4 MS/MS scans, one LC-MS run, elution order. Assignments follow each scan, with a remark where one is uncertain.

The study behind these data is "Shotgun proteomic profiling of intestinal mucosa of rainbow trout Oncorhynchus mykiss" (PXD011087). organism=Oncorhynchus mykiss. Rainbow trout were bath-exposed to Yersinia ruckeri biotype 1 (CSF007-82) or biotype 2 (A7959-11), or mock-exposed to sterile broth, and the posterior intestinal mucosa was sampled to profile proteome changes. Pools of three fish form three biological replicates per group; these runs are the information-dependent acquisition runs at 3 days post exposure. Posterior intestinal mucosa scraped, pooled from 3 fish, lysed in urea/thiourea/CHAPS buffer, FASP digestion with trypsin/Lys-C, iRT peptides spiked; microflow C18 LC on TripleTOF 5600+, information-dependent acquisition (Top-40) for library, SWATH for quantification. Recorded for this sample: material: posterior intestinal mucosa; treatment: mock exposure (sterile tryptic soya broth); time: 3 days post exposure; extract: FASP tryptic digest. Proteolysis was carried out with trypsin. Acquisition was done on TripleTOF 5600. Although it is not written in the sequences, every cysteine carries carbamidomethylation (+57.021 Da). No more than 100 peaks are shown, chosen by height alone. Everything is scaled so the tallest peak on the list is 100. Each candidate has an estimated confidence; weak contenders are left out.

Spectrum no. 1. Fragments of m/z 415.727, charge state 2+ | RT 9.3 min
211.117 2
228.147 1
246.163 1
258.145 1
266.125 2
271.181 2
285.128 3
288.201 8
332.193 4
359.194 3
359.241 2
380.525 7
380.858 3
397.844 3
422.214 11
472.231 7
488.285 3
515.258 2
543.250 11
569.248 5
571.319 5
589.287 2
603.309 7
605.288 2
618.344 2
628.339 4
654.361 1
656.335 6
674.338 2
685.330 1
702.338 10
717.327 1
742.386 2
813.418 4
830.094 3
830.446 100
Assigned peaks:
y2+	288.20
y3+	359.24
y4+	488.29
y5+	603.31
b2+	228.15
b5+	543.25
b6+	656.34
y2-NH3+	271.18
y6-NH3+	742.39
b2-NH3+	211.12
a5+	515.26
a6+	628.34
p+	830.45
Proposed peptide: ARDEAIR
Confidence: 85%
Intensity explained: 65%
Neutral mass: 829.439 Da

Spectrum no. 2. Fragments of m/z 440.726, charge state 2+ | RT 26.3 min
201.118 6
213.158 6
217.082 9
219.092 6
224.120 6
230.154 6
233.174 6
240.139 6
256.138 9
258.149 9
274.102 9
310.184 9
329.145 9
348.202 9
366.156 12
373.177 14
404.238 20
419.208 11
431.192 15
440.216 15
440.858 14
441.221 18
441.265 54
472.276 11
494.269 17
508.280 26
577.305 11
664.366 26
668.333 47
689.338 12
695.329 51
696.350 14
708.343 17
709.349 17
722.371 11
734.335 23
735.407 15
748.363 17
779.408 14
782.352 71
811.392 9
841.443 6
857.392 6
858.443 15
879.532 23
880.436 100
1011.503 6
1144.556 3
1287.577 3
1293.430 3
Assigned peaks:
y4+	508.28
y6+	664.37
y7+	779.41
b2+	217.08
b3+	274.10
b4+	373.18
b7+	734.34
p+	880.44
Proposed peptide: TDGVPTYK
Confidence: 75%
Neutral mass: 879.437 Da

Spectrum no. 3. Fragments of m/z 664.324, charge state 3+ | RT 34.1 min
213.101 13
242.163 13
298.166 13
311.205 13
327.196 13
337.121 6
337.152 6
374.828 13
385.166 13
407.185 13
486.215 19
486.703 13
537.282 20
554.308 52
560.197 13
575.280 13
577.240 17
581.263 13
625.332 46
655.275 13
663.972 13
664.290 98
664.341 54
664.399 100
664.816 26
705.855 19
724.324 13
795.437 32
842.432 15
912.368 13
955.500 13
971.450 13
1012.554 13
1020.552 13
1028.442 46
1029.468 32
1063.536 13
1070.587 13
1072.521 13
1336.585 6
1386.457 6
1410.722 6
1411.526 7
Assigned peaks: none made
Proposed peptide: not identified
Neutral mass: 1989.950 Da

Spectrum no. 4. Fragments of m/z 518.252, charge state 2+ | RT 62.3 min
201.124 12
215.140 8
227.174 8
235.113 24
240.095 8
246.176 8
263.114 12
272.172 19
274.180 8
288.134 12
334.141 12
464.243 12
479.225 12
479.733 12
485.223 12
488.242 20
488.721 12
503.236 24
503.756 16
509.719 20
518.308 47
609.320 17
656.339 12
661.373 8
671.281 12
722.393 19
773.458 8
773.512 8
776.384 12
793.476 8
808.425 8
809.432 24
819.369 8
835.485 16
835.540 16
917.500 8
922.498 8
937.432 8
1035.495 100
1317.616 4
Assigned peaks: none made
Proposed peptide: not identified
Neutral mass: 1034.489 Da